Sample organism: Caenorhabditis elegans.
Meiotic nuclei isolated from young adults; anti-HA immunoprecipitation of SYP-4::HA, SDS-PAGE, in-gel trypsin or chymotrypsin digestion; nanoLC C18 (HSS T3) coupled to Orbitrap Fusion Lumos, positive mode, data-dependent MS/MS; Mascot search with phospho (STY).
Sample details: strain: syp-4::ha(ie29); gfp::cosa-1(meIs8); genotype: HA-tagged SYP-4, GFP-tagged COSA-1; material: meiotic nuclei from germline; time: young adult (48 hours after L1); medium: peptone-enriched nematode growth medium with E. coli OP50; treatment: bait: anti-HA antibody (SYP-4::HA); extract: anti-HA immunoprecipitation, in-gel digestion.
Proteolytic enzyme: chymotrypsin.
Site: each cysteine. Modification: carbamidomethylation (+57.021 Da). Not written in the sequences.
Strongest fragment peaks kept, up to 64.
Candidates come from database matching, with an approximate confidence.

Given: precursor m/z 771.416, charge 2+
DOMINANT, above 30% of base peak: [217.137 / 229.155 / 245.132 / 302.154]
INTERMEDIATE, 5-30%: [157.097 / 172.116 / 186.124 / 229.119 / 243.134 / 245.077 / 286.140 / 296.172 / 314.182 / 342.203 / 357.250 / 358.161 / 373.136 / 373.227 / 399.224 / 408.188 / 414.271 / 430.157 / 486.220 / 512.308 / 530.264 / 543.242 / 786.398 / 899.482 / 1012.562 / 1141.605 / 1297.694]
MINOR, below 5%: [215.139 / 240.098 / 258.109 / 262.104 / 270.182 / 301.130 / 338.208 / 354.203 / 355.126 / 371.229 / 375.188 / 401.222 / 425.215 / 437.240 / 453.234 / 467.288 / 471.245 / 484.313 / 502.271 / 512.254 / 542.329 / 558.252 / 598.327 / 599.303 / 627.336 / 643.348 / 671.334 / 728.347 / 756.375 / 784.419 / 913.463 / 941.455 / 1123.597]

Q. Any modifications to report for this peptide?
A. No, there is none to report.

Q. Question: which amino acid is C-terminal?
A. That is leucine or isoleucine (L/I).

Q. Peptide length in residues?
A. Residue count: 14.

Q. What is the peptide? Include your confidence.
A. MIGVELIDEQGKPL (high)

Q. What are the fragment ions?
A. 157.10 [internal-GV] | 186.12 [internal-GK] | 215.14 [internal-EL-CO] | 217.14 [a2] | 229.12 [internal-VE] | 229.16 [y2] | 240.10 [internal-EQ-H2O] | 243.13 [internal-EL] | 245.08 [internal-DE] | 245.13 [b2] | 258.11 [internal-EQ] | 270.18 [internal-IGV] | 286.14 [internal-GVE] | 302.15 [b3] | 314.18 [internal-QGK] | 342.20 [internal-VEL] | 355.13 [internal-DEQ-H2O] | 357.25 [y3] | 358.16 [internal-IDE] | 373.14 [internal-DEQ] | 373.23 [a4] | 399.22 [internal-IGVE] | 401.22 [b4] | 414.27 [y4] | 430.16 [internal-DEQG] | 471.25 [internal-ELID] | 486.22 [internal-IDEQ] | 502.27 [a5] | 512.25 [b5-H2O] | 530.26 [b5] | 542.33 [y5] | 643.35 [b6] | 786.40 [y7] | 899.48 [y8] | 1012.56 [y9] | 1123.60 [y10-H2O] | 1141.61 [y10] | 1297.69 [y12]

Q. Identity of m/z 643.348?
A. m/z 643.348 represents b6, namely the first 6 residues (MIGVEL), charge 1+.

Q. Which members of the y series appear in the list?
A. y2, y3, y4, y5, y7, y8, y9, y10 and y12.

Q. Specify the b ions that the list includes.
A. b2, b3, b4, b5 and b6.

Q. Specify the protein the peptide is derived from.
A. Alanine--glyoxylate aminotransferase 2, mitochondrial (CELE_T09B4.8, O02158), residues 374 to 387.